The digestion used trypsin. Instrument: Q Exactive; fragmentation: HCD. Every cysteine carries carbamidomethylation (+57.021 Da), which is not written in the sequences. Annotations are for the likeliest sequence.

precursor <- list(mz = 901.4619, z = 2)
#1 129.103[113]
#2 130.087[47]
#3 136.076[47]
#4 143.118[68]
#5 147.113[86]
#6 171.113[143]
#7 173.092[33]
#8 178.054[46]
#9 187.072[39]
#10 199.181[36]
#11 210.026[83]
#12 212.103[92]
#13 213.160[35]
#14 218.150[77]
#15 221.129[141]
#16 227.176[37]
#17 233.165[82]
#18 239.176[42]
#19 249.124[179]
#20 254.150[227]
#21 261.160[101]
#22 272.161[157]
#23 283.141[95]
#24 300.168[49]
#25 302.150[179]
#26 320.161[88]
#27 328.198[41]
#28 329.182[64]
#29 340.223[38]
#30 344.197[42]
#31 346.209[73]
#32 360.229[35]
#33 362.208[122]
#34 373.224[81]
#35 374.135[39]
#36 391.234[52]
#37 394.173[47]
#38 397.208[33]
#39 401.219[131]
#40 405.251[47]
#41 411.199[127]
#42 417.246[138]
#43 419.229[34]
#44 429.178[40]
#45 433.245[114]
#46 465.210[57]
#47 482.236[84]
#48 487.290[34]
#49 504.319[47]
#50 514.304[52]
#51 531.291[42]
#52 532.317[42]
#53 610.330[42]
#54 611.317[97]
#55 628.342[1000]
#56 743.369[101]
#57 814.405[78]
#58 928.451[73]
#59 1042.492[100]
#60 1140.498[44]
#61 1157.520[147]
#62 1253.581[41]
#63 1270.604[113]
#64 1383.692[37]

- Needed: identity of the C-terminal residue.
  That is lysine (K).

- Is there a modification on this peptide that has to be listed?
  Yes, it bears deamidation on N11.

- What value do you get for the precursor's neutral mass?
  The expression (m/z − 1.00728) × 2 evaluates to 1800.909 Da.

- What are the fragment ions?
  y6 (628.34) | b3-H2O (254.15) | int(ATF-H2O) (302.15) | int(TF) (249.12) | b3 (272.16) | y11 (1157.52) | b2 (171.11) | int(TF-CO) (221.13) | y4 (417.25) | b4-H2O (401.22) | int(PNAQ) (411.20) | int(TFL) (362.21) | int(ATFL) (433.25) | y1-H2O (129.10) | y12 (1270.60) | y7 (743.37) | int(FL) (261.16) | y10 (1042.49) | y6-NH3 (611.32) | int(PNA) (283.14) | int(PN) (212.10) | int(ATF) (320.16) | y1 (147.11) | int(PNAQA) (482.24) | int(FL-CO) (233.17) | y8 (814.41) | y2 (218.15) | y9 (928.45) | y3 (346.21) | a2 (143.12) | y3-NH3 (329.18) | a4 (391.23) | b5-H2O (514.30) | y1-NH3 (130.09) | a5 (504.32) | y11-NH3 (1140.50) | int(TFL-H2O) (344.20) | b5 (532.32) | y5 (531.29) | y12-NH3 (1253.58) | y3-H2O (328.20) | int(AN[Deamidated]) (187.07) | int(LL) (227.18) | y13 (1383.69) | int(LL-CO) (199.18) | b4 (419.23) | int(AT) (173.09)

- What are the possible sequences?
  VATFLLDNNAN[Deamidated]PNAQAK - 0.99

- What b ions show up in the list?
  b2, b3, b4 and b5.

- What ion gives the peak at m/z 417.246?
  m/z 417.246 represents y4, namely the last 4 residues (AQAK), charge 1+.

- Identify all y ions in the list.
  y1, y2, y3, y4, y5, y6, y7, y8, y9, y10, y11, y12 and y13.